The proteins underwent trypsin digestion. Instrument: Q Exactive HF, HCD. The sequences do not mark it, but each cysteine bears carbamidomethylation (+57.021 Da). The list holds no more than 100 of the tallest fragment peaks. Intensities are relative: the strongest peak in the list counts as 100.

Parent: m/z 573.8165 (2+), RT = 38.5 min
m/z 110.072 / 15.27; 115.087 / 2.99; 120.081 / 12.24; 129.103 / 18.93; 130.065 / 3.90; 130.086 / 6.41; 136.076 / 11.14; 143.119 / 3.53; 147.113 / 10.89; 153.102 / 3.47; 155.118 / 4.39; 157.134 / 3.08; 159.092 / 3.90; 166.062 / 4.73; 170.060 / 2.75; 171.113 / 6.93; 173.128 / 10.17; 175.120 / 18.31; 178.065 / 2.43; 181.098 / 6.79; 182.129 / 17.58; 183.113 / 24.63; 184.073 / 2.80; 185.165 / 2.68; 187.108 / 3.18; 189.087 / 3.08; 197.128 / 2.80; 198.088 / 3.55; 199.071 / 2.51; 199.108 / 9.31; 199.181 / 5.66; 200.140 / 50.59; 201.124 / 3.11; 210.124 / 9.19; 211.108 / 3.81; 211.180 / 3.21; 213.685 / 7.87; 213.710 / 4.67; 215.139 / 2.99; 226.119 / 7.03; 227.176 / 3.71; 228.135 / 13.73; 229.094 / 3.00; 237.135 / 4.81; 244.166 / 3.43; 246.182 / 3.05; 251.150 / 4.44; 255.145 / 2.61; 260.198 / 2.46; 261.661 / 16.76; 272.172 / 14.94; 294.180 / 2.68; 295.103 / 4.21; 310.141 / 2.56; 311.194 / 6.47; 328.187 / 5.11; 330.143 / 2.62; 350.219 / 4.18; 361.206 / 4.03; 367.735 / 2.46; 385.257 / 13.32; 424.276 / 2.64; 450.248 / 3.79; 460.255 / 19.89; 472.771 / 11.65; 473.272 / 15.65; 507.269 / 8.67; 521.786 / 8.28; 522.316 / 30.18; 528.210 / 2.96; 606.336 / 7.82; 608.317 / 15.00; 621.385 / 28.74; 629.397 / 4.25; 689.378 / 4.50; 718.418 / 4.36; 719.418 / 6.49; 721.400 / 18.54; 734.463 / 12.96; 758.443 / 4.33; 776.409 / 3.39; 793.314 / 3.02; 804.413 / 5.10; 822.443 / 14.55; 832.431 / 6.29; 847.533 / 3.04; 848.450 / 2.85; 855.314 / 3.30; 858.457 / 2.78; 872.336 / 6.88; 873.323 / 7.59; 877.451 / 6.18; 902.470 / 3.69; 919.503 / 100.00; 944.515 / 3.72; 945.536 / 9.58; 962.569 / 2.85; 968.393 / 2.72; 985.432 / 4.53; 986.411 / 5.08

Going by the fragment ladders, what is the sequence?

The precursor at m/z 573.8165, charge 2+, has a neutral mass of 1145.618 Da.

y series, reading in from the C-terminus, initial value water plus a proton (19.018):
y1 175.120: +156.102 = R
y3 450.248: +275.128 = a gap, perhaps F + Q, or K + M(+15.99)
y4 507.269: +57.021 = G
y5 608.317: +101.048 = T
y6 721.400: +113.083 = L/I
y7 822.443: +101.043 = T
y8 919.503: +97.060 = P
From the final y ion to the full peptide (MH+): 227.12 = a gap, perhaps A + R, or L/I + N, or Q + V

Combined: [227.12 Da]PTLTG[275.128 Da]R. These steps give only the mass of each gap. L is written for L/I.

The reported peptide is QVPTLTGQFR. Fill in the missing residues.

227.12 = QV (calculated 227.127)
275.128 = QF (calculated 275.127)
Peptide mass: 1145.619 Da (calculated).

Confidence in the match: near certain
Annotation: 919.50 y8, 200.14 a2, 460.26 y8++, 721.40 y6, 175.12 y1, 608.32 y5, 822.44 y7, 228.14 b2, 120.08 imm F, 210.12 b2-H2O, 507.27 y4, 361.21 y6++, 211.11 b2-NH3, 450.25 y3, 902.47 y8-NH3